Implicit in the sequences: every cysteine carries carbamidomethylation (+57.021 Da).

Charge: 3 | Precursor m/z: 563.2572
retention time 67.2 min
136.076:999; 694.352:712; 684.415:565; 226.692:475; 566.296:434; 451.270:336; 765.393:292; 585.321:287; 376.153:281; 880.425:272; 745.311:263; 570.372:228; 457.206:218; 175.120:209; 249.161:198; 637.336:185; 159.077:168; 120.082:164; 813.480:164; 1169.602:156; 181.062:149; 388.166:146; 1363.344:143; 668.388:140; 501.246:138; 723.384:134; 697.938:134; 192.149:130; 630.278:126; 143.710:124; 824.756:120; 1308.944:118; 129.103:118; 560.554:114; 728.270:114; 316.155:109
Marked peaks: 175.12 y1 +R, 451.27 y3 +YL, 566.30 y4 +D, 637.34 y5 +A, 694.35 y6 +G, 765.39 y7 +A, 880.43 y8 +D, 159.08 b2 +GT, 376.15 internal-PYD, 136.08 immonium Y
Leading candidate: GTNTSSPYDAGADYLR [very strong, 99%]
Modifications: none
Explained intensity: 45%
Bonds covered: 8 of 15
Source protein: Zinc finger protein 280C (ZNF280C, Q8ND82)
Residues: 222-237
Taxon: Homo sapiens

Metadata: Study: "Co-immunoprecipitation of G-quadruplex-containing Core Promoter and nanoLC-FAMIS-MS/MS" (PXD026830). Taxonomy: Homo sapiens. The study asks how G-quadruplex structures in core promoter DNA influence transcription by identifying nuclear proteins that bind a biotin-labeled G4-forming core promoter DNA. Pull-downs with HEK293T nuclear extract were done with or without the G4-stabilizing ligand TMPyP4 (20 µM). Sample conditions: strain: HEK293T; material: nuclear extract; extract: pull-down with biotinylated G4-containing core promoter DNA; treatment: vehicle (DMSO). Proteins were subjected to digestion with trypsin. Note that the data were acquired on Orbitrap Exploris 480 with HCD fragmentation.